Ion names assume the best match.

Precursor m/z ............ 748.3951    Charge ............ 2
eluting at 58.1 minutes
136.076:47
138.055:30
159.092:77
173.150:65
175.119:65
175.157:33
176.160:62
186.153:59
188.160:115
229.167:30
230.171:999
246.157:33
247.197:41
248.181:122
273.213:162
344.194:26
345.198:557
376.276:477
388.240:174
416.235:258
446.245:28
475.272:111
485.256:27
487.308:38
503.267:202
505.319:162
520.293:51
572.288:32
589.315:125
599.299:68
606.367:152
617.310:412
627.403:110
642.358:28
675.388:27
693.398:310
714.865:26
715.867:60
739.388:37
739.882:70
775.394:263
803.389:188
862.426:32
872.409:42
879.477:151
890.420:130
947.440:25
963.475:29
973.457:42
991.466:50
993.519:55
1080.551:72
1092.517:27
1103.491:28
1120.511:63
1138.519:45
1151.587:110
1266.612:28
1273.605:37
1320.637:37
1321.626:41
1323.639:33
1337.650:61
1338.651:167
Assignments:
230.171 cleaved tag
345.198 b1
376.276 y1
617.310 b4
693.398 y4
775.394 a5
416.235 b2
503.267 b3
803.389 b5
388.240 a2
505.319 y2
606.367 y3
879.477 y5
890.420 b6
589.315 a4
475.272 a3
1151.587 y8
159.092 imm(W)
1080.551 y7
739.882 precursor-NH3^2
599.299 b4-H2O
1120.511 b8
993.519 y6
991.466 b7
973.457 b7-H2O
872.409 b6-H2O
487.308 y2-H2O
739.388 precursor-H2O^2
862.426 a6
963.475 a7
1103.491 b8-NH3
485.256 b3-H2O
675.388 y4-H2O
1092.517 a8
Top hit: [+229.1629]-DASNWSTEK[+229.1629] (prob. 99%)
Modifications: a TMT 6/10/11-plex tag on the N-terminus and a TMT 6/10/11-plex tag on K9; Formula: C59[13C]8H104N14[15N]2O22; Calculated monoisotopic mass: 1494.7720 Da; Backbone bonds with an ion: 8 of 8; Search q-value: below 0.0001; Source protein: Activator of 90 kDa heat shock protein ATPase homolog 1 (Ahsa1, Q8BK64); Protein positions: 31-39; Taxon: Mus musculus

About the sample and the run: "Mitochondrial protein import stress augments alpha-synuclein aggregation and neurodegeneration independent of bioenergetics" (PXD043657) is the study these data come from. The sample is from Mus musculus. Sample conditions: material: spinal cord, Triton X-100 insoluble fraction; extract: 0.5% Triton X-100 insoluble fraction. Proteolytic enzyme: trypsin. Instrument for these spectra: Orbitrap Fusion Lumos.